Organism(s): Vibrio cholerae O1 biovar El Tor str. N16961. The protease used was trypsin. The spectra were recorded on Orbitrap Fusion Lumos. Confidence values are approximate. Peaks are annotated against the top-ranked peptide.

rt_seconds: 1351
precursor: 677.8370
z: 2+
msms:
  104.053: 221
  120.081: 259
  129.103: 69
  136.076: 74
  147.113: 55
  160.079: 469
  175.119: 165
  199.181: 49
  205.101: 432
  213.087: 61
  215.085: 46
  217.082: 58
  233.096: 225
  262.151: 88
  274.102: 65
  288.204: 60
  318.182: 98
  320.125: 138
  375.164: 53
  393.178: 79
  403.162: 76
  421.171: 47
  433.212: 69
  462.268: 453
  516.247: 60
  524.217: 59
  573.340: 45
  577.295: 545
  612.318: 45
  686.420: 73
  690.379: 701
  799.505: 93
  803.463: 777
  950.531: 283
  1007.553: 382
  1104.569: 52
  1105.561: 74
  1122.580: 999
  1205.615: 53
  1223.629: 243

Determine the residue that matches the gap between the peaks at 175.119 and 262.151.
Here the gap is 87.032, a match for serine (S) with its residue mass of 87.032.

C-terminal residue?
Arginine [R].

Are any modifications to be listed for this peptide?
Yes, modified as follows: deamidation on N3.

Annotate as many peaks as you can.
175.119 y1 +R, 262.151 y2 +S, 462.268 y4 +SI, 577.295 y5 +D, 690.379 y6 +I, 803.463 y7 +L, 950.531 y8 +F, 1007.553 y9 +G, 1122.580 y10 +N[Deamidated], 1223.629 y11 +T, 612.318 y11^2+, 233.096 b2 +MT, 1104.569 y10-H2O, 1105.561 y10-NH3, 1205.615 y11-H2O, 215.085 b2-H2O, 205.101 a2, 320.125 a3, 217.082 internal-TN[Deamidated], 274.102 internal-TN[Deamidated]G, 318.182 internal-GFL, 421.171 internal-TN[Deamidated]GF, 433.212 internal-N[Deamidated]GFL, 104.053 Imm-M, 120.081 Imm-F

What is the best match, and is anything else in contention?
{"MTN[Deamidated]GFLIDSISR": "very high, 99%"}

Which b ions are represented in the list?
b2.

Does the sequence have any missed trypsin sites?
None present.